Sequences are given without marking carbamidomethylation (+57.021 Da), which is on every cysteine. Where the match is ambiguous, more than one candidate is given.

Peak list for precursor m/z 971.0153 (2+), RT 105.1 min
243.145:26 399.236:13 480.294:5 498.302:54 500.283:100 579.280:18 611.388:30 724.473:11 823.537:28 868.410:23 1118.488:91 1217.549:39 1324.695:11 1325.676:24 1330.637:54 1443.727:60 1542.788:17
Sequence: GVNKVILVGTCGQDPEVR
ID confidence: 90%
Next best: none
Cleavages seen: 6 of 17
From protein: Single-stranded DNA-binding protein (ssb, Q88QK5)
Protein's organism: Pseudomonas putida
Neutral mass: 1940.016 Da
Ions assigned:
- 500.283: y4
- 1118.488: y10
- 1443.727: y13
- 498.302: b5
- 1330.637: y12
- 1217.549: y11
- 611.388: b6
- 823.537: b8
- 243.145: a3
- 1542.788: y14
- 399.236: b4
- 724.473: b7
- 480.294: b5-H2O

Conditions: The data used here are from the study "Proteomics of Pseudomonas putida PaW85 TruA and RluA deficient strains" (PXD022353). Material from Pseudomonas putida KT2440 was analysed. The sample: strain: PaW85 (KT2440 isogenic); material: whole cells; genotype: wild type; medium: M9 glucose + casamino acids; time: mid-log phase. Protease for the digest: trypsin. The peptides were measured on LTQ Orbitrap XL.